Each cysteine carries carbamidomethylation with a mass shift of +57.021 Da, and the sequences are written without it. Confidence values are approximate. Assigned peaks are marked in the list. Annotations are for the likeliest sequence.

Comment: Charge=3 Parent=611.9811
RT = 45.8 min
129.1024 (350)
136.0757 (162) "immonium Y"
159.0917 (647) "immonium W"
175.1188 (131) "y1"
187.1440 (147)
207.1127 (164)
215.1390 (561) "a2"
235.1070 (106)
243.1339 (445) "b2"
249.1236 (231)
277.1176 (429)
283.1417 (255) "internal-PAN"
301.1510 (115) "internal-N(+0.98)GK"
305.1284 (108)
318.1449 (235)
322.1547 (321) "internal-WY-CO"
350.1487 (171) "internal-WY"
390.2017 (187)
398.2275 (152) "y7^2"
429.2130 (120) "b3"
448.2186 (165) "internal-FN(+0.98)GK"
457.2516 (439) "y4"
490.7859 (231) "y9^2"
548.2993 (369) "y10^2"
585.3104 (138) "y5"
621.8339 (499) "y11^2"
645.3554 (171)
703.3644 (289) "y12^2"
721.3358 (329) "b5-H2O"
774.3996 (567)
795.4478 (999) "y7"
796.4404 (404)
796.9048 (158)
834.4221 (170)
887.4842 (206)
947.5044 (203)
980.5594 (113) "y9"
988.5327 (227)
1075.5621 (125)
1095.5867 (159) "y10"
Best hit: IEWYFN(+0.98)GKPIQPANR
Confidence in the match: high, 99%
Molecular formula: C86H124N22O23
Monoisotopic mass: 1832.9210 Da
Precursor mass error: +0.3 ppm
Matched intensity: 62%
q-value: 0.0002
Measured neutral mass: 1832.921 Da

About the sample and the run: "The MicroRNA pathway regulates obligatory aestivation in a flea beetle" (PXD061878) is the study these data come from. The analysed material came from Psylliodes chrysocephalus. Sample conditions: material: whole body, adult females (pool of 4). The digestion used trypsin. The fragmentation method was HCD, and the measurements were made on Q Exactive.